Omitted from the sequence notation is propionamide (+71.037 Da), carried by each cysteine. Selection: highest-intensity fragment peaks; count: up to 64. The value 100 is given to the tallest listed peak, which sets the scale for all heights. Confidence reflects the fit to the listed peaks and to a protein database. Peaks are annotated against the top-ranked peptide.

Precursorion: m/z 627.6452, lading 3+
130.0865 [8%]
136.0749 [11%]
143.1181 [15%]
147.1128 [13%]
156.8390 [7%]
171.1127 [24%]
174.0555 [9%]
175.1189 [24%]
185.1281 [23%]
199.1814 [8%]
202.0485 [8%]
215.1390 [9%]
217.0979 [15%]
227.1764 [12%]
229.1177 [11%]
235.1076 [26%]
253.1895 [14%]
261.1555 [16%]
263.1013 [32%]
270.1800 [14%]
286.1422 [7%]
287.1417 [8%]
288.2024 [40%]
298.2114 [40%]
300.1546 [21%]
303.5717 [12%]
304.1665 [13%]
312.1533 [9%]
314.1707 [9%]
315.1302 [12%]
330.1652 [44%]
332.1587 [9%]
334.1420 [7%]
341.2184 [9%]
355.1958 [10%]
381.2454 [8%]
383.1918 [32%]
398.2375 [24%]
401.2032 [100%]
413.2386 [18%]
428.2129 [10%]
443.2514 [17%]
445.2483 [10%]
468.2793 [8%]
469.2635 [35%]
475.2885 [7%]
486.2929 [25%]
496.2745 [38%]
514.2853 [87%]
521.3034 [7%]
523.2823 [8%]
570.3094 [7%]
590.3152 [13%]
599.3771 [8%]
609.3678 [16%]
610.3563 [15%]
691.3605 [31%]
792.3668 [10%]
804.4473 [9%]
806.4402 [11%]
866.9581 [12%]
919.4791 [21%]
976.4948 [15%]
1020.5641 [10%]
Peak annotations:
  147.1128 y1
  475.2885 y4
  590.3152 y5
  691.3605 y6
  804.4473 y7
  919.4791 y8
  976.4948 y9
  332.1587 b2
  445.2483 b3
  792.3668 b6
  130.0865 y1-NH3
  304.1665 a2
Suggested sequence: W(diox)LLAEM(ox)LGDLTDSQLK
Confidence: 40%
Next best: none found
Neutral mass: 1879.914 Da

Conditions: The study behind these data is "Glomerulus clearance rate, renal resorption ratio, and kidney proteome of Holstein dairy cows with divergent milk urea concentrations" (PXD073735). The sample is from Bos taurus. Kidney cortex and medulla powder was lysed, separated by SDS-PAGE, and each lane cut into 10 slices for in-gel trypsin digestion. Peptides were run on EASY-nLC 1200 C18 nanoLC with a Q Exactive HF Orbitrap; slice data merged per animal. Experimental condition: strain: German Holstein; material: kidney cortex and medulla; medium: total mixed ration, 15% crude protein. The enzyme used for digestion was trypsin. MS used: Q Exactive HF.